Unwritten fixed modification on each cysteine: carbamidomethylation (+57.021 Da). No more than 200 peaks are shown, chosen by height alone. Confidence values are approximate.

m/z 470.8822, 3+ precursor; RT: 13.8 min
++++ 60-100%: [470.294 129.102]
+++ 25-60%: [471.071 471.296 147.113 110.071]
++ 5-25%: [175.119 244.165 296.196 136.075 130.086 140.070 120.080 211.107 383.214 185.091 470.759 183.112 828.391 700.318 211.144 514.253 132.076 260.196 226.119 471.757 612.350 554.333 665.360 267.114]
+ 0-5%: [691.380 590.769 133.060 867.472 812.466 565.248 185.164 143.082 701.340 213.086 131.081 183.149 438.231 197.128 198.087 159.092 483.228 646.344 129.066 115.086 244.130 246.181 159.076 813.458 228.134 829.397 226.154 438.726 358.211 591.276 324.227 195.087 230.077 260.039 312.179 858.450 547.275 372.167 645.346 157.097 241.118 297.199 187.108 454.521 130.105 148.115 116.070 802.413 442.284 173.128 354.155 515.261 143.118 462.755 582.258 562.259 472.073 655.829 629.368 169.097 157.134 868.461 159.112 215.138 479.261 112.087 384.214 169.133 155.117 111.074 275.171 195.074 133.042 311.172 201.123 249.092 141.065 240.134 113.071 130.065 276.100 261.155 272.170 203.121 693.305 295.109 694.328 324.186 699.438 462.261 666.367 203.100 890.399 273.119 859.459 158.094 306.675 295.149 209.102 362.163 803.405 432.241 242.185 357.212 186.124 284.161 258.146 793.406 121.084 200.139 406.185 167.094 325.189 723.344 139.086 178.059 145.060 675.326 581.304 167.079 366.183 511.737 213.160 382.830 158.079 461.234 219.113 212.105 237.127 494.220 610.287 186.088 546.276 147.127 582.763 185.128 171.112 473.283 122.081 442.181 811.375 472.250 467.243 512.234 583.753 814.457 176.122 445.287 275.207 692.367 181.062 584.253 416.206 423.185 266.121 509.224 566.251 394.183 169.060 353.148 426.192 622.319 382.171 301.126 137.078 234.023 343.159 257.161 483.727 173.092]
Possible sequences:
1. ETGTGHQWMAHR (95%)
Elemental formula: C59H87N21O18S; Mass error: -0.8 ppm; Share of listed intensity explained: 14%; Cleavages seen: 9 of 11; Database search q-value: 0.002; Neutral mass: 1409.625 Da; Peptide ends: one end was not made by the enzyme; Stretches of unproven order: E1-T2, Q7-W8
Assignments: 175.119: y1, 312.179: y2, 383.214: y3, 514.253: y4, 828.391: y6, 483.228: y7²⁺, 511.737: y8²⁺, 562.259: y9²⁺, 590.769: y10²⁺, 394.183: y10³⁺, 158.094: y1-NH3, 295.149: y2-NH3, 366.183: y3-NH3, 406.185: y6-NH3²⁺, 582.258: y10-NH3²⁺, 213.086: b2-H2O, 203.100: a2, 110.071: imm. H, 112.087: imm. R-NH3, 159.092: imm. W, 111.074: imm. H isotope, 176.122: y1 isotope, 384.214: y3 isotope, 483.727: y7²⁺ isotope, 512.234: y8²⁺ isotope, 515.261: y4 isotope, 582.763: y10-NH3²⁺ isotope, 829.397: y6 isotope

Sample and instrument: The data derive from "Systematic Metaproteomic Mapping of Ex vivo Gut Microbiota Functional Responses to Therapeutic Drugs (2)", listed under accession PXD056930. The proteins had been digested by trypsin. Instrument used: Orbitrap Exploris 480. Fragmentation used: HCD.